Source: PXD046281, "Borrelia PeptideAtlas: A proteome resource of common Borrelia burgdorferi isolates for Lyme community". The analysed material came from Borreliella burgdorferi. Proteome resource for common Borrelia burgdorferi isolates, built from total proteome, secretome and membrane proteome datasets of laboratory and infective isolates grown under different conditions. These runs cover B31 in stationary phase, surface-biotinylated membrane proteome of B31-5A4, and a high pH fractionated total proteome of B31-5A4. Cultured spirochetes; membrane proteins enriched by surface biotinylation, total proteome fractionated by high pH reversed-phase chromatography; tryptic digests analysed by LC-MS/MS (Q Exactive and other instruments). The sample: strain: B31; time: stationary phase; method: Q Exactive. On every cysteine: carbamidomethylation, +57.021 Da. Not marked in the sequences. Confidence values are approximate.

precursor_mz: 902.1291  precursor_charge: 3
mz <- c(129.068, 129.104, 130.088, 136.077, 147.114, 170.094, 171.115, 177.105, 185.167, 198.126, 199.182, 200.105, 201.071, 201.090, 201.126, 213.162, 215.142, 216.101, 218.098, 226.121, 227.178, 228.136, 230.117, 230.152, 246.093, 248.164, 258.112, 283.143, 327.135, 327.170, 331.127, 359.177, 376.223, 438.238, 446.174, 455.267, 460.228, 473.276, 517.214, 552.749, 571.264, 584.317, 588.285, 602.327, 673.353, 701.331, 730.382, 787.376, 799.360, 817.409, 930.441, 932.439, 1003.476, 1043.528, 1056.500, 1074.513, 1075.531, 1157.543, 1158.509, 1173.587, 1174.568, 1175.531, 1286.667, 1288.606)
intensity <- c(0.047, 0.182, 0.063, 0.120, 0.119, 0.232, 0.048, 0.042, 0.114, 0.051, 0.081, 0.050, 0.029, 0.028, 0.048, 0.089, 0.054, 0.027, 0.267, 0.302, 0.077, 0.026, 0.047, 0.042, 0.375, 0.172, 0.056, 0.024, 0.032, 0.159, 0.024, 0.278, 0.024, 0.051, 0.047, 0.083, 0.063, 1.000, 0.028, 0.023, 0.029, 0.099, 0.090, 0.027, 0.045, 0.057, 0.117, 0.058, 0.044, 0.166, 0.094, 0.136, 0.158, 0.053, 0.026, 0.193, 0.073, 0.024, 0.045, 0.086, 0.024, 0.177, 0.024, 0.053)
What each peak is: {"147.114": "y1 +K", "248.164": "y2 +T", "376.223": "y3 +Q", "473.276": "y4 +P", "602.327": "y5 +E", "673.353": "y6 +A", "730.382": "y7 +G", "817.409": "y8 +S", "932.439": "y9 +D", "1003.476": "y10 +A", "1074.513": "y11 +A", "1173.587": "y12 +V", "1286.667": "y13 +L", "246.093": "b2 +NM", "359.177": "b3 +I", "460.228": "b4 +T", "588.285": "b6 +GA", "787.376": "b8 +AQ", "129.104": "y1-18", "130.088": "y1-17", "230.152": "y2-18", "455.267": "y4-18", "228.136": "y4-18^2", "584.317": "y5-18", "1056.500": "y11-18", "571.264": "b6-17", "218.098": "a2", "129.068": "int GA", "171.115": "int VA", "185.167": "int LV-28", "198.126": "int PQ-28", "199.182": "int IL-28", "200.105": "int AQ", "201.090": "int AE", "213.162": "int LV", "215.142": "int IT", "216.101": "int SGA", "226.121": "int PQ", "227.178": "int IL", "230.117": "int QT", "258.112": "int DAA", "327.170": "int PQT", "331.127": "int ADSG", "1075.531": "y11+i"}
Best candidate: NMITGAAQM[Oxidation]DAAILLVAADSGAEPQTK with an M+1 precursor
P(correct): 0.98
PTMs: oxidation on M9; Share of listed intensity explained: 81%; Observed mass: 2703.365 Da (M+1 peak); Residues whose order the peaks leave open: N1-M2, G5-A6, A7-Q8, M9-L14